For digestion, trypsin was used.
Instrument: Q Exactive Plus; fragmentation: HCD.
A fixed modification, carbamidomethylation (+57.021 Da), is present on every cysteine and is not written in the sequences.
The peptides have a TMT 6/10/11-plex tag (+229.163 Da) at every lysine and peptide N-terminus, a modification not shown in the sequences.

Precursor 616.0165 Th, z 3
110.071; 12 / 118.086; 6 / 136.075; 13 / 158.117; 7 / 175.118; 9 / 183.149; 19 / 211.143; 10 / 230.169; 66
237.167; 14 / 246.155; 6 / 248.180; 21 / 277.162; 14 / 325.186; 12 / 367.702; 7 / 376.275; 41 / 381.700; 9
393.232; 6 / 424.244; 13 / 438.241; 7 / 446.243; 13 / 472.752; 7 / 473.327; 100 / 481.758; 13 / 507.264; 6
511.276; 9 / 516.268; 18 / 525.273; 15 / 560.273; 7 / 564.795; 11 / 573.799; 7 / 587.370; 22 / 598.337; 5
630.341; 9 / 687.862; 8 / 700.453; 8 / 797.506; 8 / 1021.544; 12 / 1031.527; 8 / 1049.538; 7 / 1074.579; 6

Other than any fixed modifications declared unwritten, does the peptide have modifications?
No, there is none to report.

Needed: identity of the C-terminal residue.
K, that is, lysine.

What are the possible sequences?
RDSSSLSSPLNPK, secure, 99%

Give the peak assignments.
183.149 [internal PL-CO]; 211.143 [internal PL]; 230.169 [tag ion]; 237.167 [y2++]; 325.186 [internal PLN]; 376.275 [y1+]; 381.700 [b5++]; 438.241 [b6++]; 472.752 [b7-H2O++]; 473.327 [y2+]; 481.758 [b7++]; 516.268 [b8-H2O++]; 525.273 [b8++]; 564.795 [b9-H2O++]; 573.799 [b9++]; 587.370 [y3+]; 630.341 [b10++]; 700.453 [y4+]; 797.506 [y5+]; 1021.544 [a8+]; 1031.527 [b8-H2O+]; 1049.538 [b8+]

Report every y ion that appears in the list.
y1, y2, y3, y4 and y5.